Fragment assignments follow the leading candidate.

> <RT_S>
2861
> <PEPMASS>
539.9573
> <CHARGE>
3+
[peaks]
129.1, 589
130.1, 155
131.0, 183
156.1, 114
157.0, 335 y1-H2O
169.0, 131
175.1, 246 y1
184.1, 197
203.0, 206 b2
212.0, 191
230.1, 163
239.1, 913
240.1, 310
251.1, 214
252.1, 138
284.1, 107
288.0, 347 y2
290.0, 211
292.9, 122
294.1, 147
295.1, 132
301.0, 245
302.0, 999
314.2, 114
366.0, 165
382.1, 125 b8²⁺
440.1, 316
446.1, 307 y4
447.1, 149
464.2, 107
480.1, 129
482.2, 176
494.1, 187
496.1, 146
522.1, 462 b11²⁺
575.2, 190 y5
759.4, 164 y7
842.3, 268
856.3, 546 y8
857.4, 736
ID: SN(deam)TGTATKPAIEASLR
ID confidence: more likely than not
Close rivals: none

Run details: Species in the dataset: Vibrio cholerae O1 biovar El Tor str. N16961 and Vibrio phage ICP1_2006_E. Conditions of this sample: strain: ICP1_2006_Dha_E deltaCRISPR deltacas2-3; material: purified ICP1 virions; genotype: PLE-negative host; treatment: infection with ICP1_2006_Dha_E deltaCRISPR deltacas2-3 at MOI 2.5. The digestion used trypsin. How were the spectra acquired? On Orbitrap Fusion Lumos, using HCD. The fragment scans are low resolution (about ±0.5 m/z).